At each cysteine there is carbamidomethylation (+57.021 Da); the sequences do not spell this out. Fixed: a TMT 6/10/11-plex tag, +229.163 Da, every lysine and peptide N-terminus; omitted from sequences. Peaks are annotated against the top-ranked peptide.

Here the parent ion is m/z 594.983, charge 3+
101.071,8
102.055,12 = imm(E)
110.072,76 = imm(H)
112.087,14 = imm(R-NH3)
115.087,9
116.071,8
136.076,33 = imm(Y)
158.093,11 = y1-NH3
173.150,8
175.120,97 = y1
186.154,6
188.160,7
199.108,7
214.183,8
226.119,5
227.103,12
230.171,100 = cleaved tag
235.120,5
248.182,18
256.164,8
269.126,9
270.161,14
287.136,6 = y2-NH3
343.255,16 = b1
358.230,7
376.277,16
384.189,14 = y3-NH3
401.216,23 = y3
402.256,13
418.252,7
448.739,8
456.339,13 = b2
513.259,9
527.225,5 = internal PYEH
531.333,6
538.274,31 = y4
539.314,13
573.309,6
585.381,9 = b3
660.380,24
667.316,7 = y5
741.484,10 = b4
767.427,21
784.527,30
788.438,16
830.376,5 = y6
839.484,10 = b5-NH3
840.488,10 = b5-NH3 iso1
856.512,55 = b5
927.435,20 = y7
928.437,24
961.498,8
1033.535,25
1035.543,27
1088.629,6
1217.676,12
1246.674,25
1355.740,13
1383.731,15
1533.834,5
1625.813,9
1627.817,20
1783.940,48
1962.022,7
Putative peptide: LIERDPYEHPER
Match probability: 99%
Formula: C76[13C]4H124N21[15N]O24
Matched intensity: 51%
Cleavages seen: 10 of 11
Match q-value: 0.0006
Order not fixed by the main ion series: P10-E11

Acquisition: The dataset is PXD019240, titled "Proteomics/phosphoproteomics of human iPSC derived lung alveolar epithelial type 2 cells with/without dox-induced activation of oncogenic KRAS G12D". The sample comes from Homo sapiens. Proteolysis: trypsin. The data come from Q Exactive HF-X. The peak lists were processed by MaxQuant, which moves fragments of known charge to their 1+ m/z.